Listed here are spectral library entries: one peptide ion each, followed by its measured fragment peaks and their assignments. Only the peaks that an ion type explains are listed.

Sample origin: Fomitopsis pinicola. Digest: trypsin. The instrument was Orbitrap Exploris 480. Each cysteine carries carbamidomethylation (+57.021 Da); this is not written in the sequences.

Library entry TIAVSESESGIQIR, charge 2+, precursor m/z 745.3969
1) 143.118 / 16 int AV-CO
2) 171.113 / 12 int AV
3) 175.119 / 16 y1
4) 187.145 / 100 a2
5) 215.138 / 64 b2
6) 286.177 / 72 b3
7) 586.366 / 14 y5
8) 673.400 / 16 y6
9) 802.448 / 11 y7
10) 889.474 / 36 y8
11) 1018.523 / 26 y9
12) 1105.547 / 100 y10
13) 1204.612 / 26 y11
14) 1275.665 / 42 y12
ID confidence: very strong, 99%

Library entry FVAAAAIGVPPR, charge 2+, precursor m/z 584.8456
1) 120.081 / 100 immonium F
2) 175.119 / 25 y1
3) 219.150 / 64 a2
4) 247.144 / 30 b2
5) 318.183 / 31 b3
6) 352.203 / 13 y3-NH3
7) 369.225 / 38 y3
8) 525.313 / 41 y5
9) 638.398 / 23 y6
10) 709.438 / 22 y7
11) 780.480 / 24 y8
12) 851.504 / 18 y9
13) 922.542 / 74 y10
ID confidence: very strong, 99%

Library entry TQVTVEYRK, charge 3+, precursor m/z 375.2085
1) 129.102 / 33 y1-H2O
2) 130.086 / 10 y1-NH3
3) 136.076 / 68 immonium Y
4) 147.113 / 26 y1
5) 212.105 / 16 b2-H2O
6) 230.114 / 41 b2
7) 233.644 / 17 y3(2+)
8) 289.159 / 15 y4-H2O(2+)
9) 312.156 / 10 b3-NH3
10) 329.183 / 8 b3
11) 347.698 / 16 y5(2+)
12) 398.220 / 28 y6(2+)
13) 447.758 / 11 y7(2+)
14) 466.278 / 56 y3
15) 503.274 / 22 y8-NH3(2+)
16) 577.310 / 12 y4-H2O
17) 595.320 / 100 y4
18) 694.387 / 49 y5
19) 795.436 / 65 y6
ID confidence: very strong, 99%

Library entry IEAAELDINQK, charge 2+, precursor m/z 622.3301
1) 129.102 / 49 y1-H2O
2) 143.081 / 15 int AA
3) 147.113 / 20 y1
4) 201.087 / 16 int EA
5) 215.139 / 99 a2
6) 243.135 / 100 b2
7) 272.125 / 16 int EAA
8) 314.172 / 34 b3
9) 358.161 / 11 int ELD
10) 372.188 / 18 y3-NH3
11) 389.213 / 32 y3
12) 502.297 / 30 y4
13) 617.325 / 27 y5
14) 730.408 / 33 y6
15) 859.451 / 34 y7
16) 930.485 / 37 y8
17) 983.506 / 11 y9-H2O
18) 1001.537 / 54 y9
19) 1112.555 / 10 y10-H2O
20) 1130.555 / 10 y10
ID confidence: very strong, 99%